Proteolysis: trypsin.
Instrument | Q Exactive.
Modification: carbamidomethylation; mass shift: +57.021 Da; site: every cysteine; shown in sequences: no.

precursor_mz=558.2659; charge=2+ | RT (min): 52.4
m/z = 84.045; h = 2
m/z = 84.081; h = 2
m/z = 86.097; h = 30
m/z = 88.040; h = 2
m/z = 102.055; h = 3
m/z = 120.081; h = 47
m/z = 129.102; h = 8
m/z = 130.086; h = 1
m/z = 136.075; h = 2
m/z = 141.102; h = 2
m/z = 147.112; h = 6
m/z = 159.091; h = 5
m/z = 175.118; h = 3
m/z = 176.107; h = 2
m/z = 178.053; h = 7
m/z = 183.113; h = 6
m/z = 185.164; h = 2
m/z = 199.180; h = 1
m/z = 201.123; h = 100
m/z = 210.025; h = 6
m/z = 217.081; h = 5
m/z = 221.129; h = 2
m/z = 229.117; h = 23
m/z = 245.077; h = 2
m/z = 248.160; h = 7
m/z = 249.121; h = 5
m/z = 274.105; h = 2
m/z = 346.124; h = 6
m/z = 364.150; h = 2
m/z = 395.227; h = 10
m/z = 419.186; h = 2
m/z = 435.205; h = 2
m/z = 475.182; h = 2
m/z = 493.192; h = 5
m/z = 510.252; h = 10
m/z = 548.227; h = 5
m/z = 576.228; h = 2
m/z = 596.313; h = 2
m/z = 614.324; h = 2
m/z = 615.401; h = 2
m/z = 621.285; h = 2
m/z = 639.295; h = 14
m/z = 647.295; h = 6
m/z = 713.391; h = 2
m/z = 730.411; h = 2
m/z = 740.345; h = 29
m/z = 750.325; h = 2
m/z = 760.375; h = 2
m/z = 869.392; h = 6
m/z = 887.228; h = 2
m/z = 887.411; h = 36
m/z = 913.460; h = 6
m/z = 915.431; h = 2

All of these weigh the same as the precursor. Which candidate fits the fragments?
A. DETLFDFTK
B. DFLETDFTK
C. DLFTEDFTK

C - DLFTEDFTK. Matched b and y ions by option: 6 for A, 5 for B and 8 for C.

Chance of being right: 0.99
Peak labels: 84.045 (immonium E-H2O), 84.081 (immonium K-NH3), 86.097 (immonium L/I), 88.040 (a1), 102.055 (immonium E), 120.081 (immonium F), 129.102 (y1-H2O), 130.086 (y1-NH3), 147.112 (y1), 201.123 (a2), 217.081 (int ED-CO), 221.129 (int FT-CO), 229.117 (b2), 245.077 (int ED), 248.160 (y2), 249.121 (int FT), 346.124 (int TED), 364.150 (int DFT), 395.227 (y3), 435.205 (y7-H2O 2+), 493.192 (int FTED), 510.252 (y4), 621.285 (y5-H2O), 639.295 (y5), 740.345 (y6), 869.392 (y7-H2O), 887.411 (y7)